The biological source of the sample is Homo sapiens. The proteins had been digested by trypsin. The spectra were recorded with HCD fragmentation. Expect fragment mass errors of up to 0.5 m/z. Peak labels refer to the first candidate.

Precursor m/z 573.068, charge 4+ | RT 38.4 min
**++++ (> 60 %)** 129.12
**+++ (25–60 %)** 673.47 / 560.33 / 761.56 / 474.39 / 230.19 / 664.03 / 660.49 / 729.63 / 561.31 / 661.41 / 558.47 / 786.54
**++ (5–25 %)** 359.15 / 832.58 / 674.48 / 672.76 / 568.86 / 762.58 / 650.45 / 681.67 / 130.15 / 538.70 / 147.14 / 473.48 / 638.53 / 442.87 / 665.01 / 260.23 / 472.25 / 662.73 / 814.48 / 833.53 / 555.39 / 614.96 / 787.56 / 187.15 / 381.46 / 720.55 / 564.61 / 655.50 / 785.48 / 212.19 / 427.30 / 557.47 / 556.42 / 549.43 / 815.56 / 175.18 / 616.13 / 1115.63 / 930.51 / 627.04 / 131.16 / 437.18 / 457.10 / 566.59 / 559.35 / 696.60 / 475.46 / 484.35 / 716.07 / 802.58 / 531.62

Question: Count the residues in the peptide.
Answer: It contains 21 residues.

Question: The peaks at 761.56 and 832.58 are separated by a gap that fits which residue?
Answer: It works out to 71.02, which fits alanine (A) (residue mass 71.04).

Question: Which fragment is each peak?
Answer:
147.14 → y1+
260.23 → y2+
187.15 → y3++
474.39 → y4+
660.49 → y6+
761.56 → y7+
381.46 → y7++
832.58 → y8+
473.48 → y9++
230.19 → b2+
785.48 → b7+
729.63 → b13++
129.12 → y1-H2O+
212.19 → b2-H2O+
664.03 → b12-H2O++
720.55 → b13-H2O++
568.86 → prec-H2O++++
475.46 → y4+ M+1
762.58 → y7+ M+1
833.53 → y8+ M+1

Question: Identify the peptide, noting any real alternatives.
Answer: {"TKPNTKDHGYTTLATSVTLLK": "99%"}

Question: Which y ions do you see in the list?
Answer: y1, y2, y3, y4, y6, y7, y8 and y9.

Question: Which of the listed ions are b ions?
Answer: b2, b7 and b13.

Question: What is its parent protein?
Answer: SWI/SNF-related matrix-associated actin-dependent regulator of chromatin subfamily B member 1 (SMARCB1, Q12824), residues 72 to 92.

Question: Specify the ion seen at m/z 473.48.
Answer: m/z 473.48 is assigned as y9++, that is, the last 9 residues (LATSVTLLK), charge 2+.